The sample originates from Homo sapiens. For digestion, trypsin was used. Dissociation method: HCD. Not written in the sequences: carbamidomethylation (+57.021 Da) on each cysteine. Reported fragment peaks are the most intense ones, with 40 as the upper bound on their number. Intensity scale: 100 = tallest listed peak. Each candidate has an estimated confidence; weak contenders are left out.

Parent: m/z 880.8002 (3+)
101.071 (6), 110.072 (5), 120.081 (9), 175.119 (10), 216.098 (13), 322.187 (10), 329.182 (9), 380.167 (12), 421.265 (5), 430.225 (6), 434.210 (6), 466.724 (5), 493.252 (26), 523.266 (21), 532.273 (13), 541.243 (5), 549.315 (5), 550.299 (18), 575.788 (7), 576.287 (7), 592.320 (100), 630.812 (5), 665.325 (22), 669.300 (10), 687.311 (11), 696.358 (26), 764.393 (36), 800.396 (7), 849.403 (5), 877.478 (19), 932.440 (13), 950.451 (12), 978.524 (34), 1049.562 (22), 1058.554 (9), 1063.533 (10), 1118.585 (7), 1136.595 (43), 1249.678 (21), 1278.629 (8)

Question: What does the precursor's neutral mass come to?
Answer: 2639.379 Da, from (m/z − 1.00728) × 3.

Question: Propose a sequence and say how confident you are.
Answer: [Carbamyl]-AQHIVPCTISQLLSATLVDEVFR - firm, 99%

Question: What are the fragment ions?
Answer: 101.071 (immonium Q), 110.072 (immonium H), 120.081 (immonium F), 175.119 (y1), 216.098 (int. SQ), 322.187 (y2), 329.182 (int. ISQ), 380.167 (b3), 466.724 (b8-H2O^2), 493.252 (b4), 523.266 (b9-H2O^2), 532.273 (b9^2), 550.299 (y4), 575.788 (b10^2), 576.287 (b10^2 iso1), 592.320 (b5), 630.812 (b11-H2O^2), 665.325 (y5), 687.311 (int. PCTISQ), 696.358 (b12^2), 764.393 (y6), 849.403 (b7), 877.478 (y7), 932.440 (b8-H2O), 950.451 (b8), 978.524 (y8), 1049.562 (y9), 1063.533 (b9), 1118.585 (y10-H2O), 1136.595 (y10), 1249.678 (y11), 1278.629 (b11)